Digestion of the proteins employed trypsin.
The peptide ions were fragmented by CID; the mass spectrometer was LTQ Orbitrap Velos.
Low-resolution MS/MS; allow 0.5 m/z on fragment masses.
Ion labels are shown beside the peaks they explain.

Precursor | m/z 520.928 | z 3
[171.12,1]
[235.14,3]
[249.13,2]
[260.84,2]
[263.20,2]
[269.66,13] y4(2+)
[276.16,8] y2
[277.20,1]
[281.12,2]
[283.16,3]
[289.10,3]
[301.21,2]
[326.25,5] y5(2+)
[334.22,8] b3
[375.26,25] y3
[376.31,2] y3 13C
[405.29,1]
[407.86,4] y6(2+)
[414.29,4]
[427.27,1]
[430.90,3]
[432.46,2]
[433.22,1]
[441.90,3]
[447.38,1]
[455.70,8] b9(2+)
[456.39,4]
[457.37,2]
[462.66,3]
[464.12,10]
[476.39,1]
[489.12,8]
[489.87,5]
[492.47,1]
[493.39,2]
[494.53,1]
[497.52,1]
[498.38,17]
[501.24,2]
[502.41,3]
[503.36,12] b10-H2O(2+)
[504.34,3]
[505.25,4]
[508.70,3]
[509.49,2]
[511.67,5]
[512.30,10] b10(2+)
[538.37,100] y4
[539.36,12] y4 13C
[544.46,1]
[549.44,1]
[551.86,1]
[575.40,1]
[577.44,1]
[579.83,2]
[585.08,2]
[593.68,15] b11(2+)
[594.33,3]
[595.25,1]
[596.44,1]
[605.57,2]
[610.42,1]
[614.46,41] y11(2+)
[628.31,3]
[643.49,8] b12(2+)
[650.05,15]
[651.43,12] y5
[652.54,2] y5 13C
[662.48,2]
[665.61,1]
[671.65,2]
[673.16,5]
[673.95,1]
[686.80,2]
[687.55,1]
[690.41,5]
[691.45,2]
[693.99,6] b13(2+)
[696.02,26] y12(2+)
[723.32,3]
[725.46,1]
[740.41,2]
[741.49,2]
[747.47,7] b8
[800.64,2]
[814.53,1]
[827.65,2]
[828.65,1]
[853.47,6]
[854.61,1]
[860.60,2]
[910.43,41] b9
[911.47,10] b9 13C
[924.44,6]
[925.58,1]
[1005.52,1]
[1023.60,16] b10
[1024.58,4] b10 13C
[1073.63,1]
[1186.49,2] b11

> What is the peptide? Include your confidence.
AVYPGSGDYIYVTR, probability 0.98